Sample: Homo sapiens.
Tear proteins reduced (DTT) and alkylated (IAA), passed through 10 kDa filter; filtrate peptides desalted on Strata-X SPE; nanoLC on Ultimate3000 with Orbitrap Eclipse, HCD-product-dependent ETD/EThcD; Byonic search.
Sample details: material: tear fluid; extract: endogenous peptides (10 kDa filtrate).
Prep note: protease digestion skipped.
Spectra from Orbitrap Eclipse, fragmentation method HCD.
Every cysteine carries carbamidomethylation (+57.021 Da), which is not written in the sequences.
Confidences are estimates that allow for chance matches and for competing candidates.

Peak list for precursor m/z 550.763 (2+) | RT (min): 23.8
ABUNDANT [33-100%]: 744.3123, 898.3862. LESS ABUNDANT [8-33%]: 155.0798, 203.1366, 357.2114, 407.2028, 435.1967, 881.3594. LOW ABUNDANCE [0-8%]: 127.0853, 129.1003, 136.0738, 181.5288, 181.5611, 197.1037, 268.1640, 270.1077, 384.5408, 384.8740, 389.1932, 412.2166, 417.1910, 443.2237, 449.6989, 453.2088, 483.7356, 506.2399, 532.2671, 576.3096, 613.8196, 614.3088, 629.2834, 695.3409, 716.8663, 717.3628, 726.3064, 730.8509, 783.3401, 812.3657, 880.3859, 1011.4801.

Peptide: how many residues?
It contains 11 residues.

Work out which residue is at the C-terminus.
Residue: alanine (A).

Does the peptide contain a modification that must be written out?
No, none.

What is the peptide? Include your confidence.
#1 KENAGEDPGLA | secure

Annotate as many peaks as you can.
internal PG-CO = 127.09, internal PG = 155.08, y2 = 203.14, internal PGL = 268.16, internal DPG = 270.11, y4 = 357.21, b4 = 443.22, b9 2+ = 449.70, b10 2+ = 506.24, b6 = 629.28, b7-H2O = 726.31, b7 = 744.31, b9-H2O = 880.39, b9-NH3 = 881.36, b9 = 898.39, b10 = 1011.48